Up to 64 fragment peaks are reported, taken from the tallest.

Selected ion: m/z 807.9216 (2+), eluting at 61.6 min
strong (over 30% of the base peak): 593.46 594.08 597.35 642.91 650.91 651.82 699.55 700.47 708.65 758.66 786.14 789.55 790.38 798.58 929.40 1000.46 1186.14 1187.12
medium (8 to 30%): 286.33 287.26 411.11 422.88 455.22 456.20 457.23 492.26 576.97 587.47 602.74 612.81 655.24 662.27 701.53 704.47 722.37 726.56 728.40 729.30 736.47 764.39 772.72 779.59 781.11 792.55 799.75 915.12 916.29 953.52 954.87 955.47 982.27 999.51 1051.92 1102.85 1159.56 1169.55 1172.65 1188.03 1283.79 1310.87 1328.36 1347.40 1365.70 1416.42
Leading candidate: VVDDWANDGWGLK[Label:13C(6)]K[Label:13C(6)] (very strong)
Chemical formula: C61[13C]12H107N19O22
Monoisotopic mass: 1613.8241 Da
Error: +2.8 ppm
Share of listed intensity explained: 35%
Bond coverage: 9 of 13
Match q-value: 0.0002
Taxon: Mus musculus
Neutral mass: 1613.829 Da
Stretches of unproven order: N7-D8, G9-W10, G11-L12
Matched peaks: {"b4-H2O": 411.11, "y4": 457.23, "y10²⁺": 594.08, "y11²⁺": 651.82, "y6": 700.47, "y6 13C": 701.53, "y12²⁺": 708.65, "y13²⁺": 758.66, "p-H2O²⁺": 798.58, "b8": 915.12, "b8 13C": 916.29, "y8": 929.40, "y9": 1000.46, "y10-NH3": 1169.55, "b12": 1328.36, "y12": 1416.42}

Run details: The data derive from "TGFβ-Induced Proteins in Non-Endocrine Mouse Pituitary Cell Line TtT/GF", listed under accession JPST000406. Taxon: Mus musculus. Recorded for this sample: strain: TtT/GF; material: cultured cells; silac mix: vehicle (light) and SB431542 TGFβ receptor I inhibitor (heavy); fraction: fraction 4. The digestion used trypsin. MS/MS acquired on LTQ Orbitrap. Expect fragment mass errors of up to 0.5 m/z.